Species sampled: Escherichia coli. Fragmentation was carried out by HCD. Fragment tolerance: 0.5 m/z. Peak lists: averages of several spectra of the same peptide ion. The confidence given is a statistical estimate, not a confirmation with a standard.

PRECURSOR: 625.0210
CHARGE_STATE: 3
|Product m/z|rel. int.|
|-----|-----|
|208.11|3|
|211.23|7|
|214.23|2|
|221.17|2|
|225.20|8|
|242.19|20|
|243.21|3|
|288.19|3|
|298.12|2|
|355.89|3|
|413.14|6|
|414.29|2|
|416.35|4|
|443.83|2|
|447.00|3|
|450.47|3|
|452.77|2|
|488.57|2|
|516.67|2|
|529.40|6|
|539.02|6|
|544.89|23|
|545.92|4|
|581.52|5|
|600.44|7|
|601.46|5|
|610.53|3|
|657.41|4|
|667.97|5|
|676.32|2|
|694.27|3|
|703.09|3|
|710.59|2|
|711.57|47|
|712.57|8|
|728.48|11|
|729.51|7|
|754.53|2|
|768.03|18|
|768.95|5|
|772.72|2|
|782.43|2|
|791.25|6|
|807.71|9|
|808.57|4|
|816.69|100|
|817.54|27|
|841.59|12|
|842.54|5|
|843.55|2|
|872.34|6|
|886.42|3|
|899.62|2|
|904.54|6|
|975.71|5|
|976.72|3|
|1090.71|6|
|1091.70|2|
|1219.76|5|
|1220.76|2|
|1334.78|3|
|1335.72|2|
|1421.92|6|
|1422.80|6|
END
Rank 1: LQPLSDEDKL[+6.0201]QALQLR
Conf.: very strong
Calculated mass: 1872.0412 Da
Intensity explained: 64%
Protein match: DnaA regulatory inactivator Hda (hda, P69931)
Residues whose order the peaks leave open: L1-Q2, K9-L10, L15-R16
Peak assignments: y2 (288.19) | y3 (416.35) | y4 (529.40) | y5 (600.44) | y6 (728.48) | y8 (975.71) | y9 (1090.71) | y10 (1219.76) | y10++ (610.53) | y11 (1334.78) | y11++ (667.97) | y12 (1421.92) | y12++ (711.57) | y13++ (768.03) | y14++ (816.69) | y14+++ (544.89) | b2 (242.19) | y14-H2O++ (807.71) | b2-NH3 (225.20) | a2 (214.23) | y8 iso1 (976.72) | y9 iso1 (1091.70) | y10 iso1 (1220.76) | y11 iso1 (1335.72) | y12 iso1 (1422.80)